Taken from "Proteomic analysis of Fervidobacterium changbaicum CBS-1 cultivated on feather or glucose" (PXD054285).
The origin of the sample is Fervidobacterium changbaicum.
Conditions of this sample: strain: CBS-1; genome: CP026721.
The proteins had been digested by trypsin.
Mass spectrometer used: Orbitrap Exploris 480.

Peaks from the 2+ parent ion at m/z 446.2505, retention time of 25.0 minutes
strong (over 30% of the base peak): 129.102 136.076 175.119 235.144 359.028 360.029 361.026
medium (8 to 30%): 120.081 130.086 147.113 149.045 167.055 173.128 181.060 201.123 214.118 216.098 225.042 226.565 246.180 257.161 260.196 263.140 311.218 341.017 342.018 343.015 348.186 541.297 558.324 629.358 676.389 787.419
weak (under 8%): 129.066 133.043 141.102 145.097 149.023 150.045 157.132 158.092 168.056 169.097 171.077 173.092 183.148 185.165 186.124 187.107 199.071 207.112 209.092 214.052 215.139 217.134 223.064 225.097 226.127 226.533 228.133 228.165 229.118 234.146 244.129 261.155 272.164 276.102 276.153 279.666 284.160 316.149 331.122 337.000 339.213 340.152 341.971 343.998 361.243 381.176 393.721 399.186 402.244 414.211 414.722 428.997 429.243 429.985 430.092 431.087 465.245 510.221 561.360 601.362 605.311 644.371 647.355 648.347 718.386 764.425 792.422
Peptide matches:
1. VYAPISNK 85%
Modifications: none; Calculated mass: 890.4862 Da; Mass error: +0.3 ppm; Matched intensity: 24%; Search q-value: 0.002; Protein match: Peptidase M3 (CBS1_05135, A0AAE5XBJ8); Protein's organism: Fervidobacterium changbaicum; Neutral mass: 890.486 Da; Stretches of unproven order: P4-I5
Peak labels: 129.10 y1-H2O+; 130.09 y1-NH3+; 136.08 immonium Y; 147.11 y1+; 235.14 a2+; 244.13 y2-NH3+; 261.16 y2+; 263.14 b2+; 279.67 y5++; 348.19 y3+; 541.30 y5-NH3+; 558.32 y5+; 629.36 y6+; 792.42 y7+